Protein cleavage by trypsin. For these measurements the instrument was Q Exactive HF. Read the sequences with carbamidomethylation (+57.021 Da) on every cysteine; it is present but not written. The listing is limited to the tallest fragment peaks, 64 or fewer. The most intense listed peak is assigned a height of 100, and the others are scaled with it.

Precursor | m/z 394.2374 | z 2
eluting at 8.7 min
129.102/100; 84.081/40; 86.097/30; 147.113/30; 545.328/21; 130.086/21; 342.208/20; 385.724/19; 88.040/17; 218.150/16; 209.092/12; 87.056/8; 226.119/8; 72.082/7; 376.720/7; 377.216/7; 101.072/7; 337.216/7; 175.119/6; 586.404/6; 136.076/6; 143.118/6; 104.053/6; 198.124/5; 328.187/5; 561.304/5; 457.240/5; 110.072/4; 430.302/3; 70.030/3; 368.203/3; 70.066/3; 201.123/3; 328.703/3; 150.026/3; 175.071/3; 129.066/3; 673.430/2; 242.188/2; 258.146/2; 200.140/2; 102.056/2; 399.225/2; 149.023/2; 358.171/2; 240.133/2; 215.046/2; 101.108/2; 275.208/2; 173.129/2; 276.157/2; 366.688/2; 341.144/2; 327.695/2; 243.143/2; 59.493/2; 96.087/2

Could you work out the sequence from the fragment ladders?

The precursor m/z of 394.2374 at charge 2+ translates to a neutral mass of 786.460 Da.

y series (read from the C-terminus; start 19.018, water plus a proton):
y1 147.113: +128.095 = K
y2 218.150: +71.037 = A
y4 430.302: +212.152 = possibly L/I + V
y5 545.328: +115.026 = D
Subtract the last y ion from the whole peptide (MH+): 242.14 = possibly E + L/I, or K + N

b ladder (N-terminus first), start = proton (1.007):
b2 243.143: +242.136 = possibly E + L/I, or K + N
b3 358.171: +115.028 = D
b4 457.240: +99.069 = V
Last b ion to MH+ minus water: 312.22 = possibly R + R

Between the cleavages of b 457.240 and y 218.150, by the precursor mass: 113.08 = L/I

Result: [242.136 Da]DVLAK, incomplete where a mass is shown. I and L are not distinguished.

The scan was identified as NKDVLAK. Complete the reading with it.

NK weighs 242.138, for the gap of 242.136.
Whole peptide: calculated 786.460 Da, measured 786.460.

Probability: 99%
Ion assignments: immonium V 72.082 | immonium K-NH3 84.081 | immonium L/I 86.097 | a1 87.056 | immonium D 88.040 | immonium K 101.108 | y1-H2O 129.102 | y1-NH3 130.086 | y1 147.113 | y2-H2O 200.140 | y2-NH3 201.123 | y2 218.150 | b2-NH3 226.119 | b2 243.143 | internal DVL 328.187 | y6-NH3 2+ 328.703 | y6 2+ 337.216 | b3-NH3 341.144 | b3 358.171 | prec-NH3 2+ 385.724 | internal DVLA 399.225 | y4 430.302 | b4 457.240 | y5 545.328